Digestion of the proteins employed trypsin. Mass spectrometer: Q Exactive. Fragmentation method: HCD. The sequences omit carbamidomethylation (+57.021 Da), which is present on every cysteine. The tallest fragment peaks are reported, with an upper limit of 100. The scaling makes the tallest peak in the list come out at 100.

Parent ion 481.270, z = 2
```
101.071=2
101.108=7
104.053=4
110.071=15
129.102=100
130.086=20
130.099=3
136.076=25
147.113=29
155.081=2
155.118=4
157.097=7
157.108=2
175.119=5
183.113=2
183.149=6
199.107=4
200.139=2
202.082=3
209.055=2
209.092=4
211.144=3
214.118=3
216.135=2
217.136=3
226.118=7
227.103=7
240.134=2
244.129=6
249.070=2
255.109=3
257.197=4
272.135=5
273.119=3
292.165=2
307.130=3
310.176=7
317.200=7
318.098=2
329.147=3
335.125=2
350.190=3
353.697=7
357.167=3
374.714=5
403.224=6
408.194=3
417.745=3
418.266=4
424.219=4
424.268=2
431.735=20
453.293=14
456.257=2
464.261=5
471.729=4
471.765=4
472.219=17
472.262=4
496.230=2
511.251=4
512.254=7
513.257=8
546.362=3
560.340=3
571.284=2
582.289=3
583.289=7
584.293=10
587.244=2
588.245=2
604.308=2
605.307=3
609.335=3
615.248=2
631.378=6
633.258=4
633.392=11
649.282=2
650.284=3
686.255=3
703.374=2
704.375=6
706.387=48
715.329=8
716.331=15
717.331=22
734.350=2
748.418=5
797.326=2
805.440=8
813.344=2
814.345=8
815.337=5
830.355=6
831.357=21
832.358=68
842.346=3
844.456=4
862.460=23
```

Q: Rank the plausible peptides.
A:
* VGGN(+0.98)SKGTLK	high, 99%

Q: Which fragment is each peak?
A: 101.108 (imm K), 129.102 (a2), 130.086 (y1-NH3), 147.113 (y1), 157.097 (b2), 214.118 (b3), 317.200 (y6++), 329.147 (b4), 374.714 (y7++), 403.224 (y8++), 418.266 (y4), 431.735 (y9++), 472.262 (parent-H2O++), 546.362 (y5), 583.289 (b7-H2O), 633.392 (y6), 748.418 (y7), 805.440 (y8), 844.456 (y9-H2O), 862.460 (y9)

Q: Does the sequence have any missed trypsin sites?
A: The enzyme failed to cut after K6, giving a count of 1.

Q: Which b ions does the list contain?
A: b2, b3 and b4.

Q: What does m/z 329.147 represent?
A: What appears at m/z 329.147 is b4, namely the first 4 residues (VGGN), charge 1+.

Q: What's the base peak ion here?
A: The ion observed at m/z 129.102 is a2. It represents the first 2 residues (VG), charge 1+, minus CO.